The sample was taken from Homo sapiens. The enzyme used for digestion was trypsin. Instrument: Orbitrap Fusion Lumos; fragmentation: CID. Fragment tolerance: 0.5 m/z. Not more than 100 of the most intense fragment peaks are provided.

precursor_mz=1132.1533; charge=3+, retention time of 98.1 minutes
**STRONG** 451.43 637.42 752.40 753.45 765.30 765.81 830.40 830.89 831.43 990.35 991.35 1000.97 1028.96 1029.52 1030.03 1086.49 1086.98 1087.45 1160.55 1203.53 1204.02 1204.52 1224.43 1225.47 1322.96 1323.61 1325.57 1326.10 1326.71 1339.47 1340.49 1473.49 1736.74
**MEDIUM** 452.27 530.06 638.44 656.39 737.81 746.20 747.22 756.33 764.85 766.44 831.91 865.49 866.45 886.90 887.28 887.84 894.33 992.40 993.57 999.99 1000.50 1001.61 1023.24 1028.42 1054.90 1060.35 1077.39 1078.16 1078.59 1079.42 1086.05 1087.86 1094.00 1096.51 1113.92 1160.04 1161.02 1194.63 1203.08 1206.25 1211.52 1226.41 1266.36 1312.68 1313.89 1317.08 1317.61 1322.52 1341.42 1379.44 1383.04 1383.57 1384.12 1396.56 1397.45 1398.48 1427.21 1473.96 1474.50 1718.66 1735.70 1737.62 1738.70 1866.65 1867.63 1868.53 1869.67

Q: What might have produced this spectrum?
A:
1) SEPDDSDPFSFDGPEIMGC(cam)TGC(cam)QIDWK(tmtpro): 99%

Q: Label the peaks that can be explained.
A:
* 451.43 = y1
* 637.42 = y2
* 752.40 = y3
* 865.49 = y4
* 993.57 = y5
* 656.39 = y8^2
* 764.85 = y10^2
* 830.40 = y11^2
* 886.90 = y12^2
* 999.99 = y14^2
* 1028.96 = y15^2
* 1086.49 = y16^2
* 1203.53 = y18^2
* 1325.57 = y20^2
* 1383.04 = y21^2
* 746.20 = b7
* 990.35 = b9
* 1077.39 = b10
* 1224.43 = b11
* 1339.47 = b12
* 1396.56 = b13
* 747.22 = b14^2
* 1735.70 = b16
* 1866.65 = b17
* 1379.44 = b25^2
* 452.27 = y1 M+1
* 638.44 = y2 M+1
* 753.45 = y3 M+1
* 866.45 = y4 M+1
* 991.35 = b9 M+1
* 1397.45 = b13 M+1

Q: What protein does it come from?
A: Nucleosome assembly protein 1-like 1 (NAP1L1, P55209), residues 237 to 263.

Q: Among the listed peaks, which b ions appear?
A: b7, b9, b10, b11, b12, b13, b14, b16, b17 and b25.

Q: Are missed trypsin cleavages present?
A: No missed sites.

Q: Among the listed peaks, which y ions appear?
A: y1, y2, y3, y4, y5, y8, y10, y11, y12, y14, y15, y16, y18, y20 and y21.